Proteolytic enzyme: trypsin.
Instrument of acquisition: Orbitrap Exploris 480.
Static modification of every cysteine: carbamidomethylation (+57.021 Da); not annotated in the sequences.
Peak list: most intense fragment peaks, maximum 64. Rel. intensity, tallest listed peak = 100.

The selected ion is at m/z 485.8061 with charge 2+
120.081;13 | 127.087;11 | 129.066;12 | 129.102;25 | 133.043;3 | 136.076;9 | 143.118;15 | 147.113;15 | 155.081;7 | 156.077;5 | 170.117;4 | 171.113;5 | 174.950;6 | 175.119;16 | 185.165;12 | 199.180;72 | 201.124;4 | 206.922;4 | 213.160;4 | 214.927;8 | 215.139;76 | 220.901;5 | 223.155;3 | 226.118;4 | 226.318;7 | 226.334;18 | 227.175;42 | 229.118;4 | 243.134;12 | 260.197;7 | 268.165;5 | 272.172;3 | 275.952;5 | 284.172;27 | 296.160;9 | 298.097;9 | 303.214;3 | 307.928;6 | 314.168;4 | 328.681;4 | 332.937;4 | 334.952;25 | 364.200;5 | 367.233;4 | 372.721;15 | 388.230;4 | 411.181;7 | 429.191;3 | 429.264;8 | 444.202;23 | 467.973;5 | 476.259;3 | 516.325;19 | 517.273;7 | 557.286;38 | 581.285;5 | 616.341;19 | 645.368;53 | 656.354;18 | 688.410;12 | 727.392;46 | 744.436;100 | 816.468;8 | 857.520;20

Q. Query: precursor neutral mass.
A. In daltons, 969.598, from (m/z − 1.00728) × 2.

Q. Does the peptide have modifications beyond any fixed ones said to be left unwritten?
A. No, there is none to report.

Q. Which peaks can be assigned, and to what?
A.
y6 744.436
a2 199.180
y5 645.368
b2 227.175
y1-H2O 129.102
y7 857.520
y4 516.325
y6++ 372.721
y1 147.113
y7++ 429.264
y2 303.214

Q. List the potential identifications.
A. LLVENVRK (confident)

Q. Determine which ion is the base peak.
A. Peak at m/z 744.436, assigned y6: the last 6 residues (VENVRK), charge 1+.

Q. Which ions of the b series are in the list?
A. b2.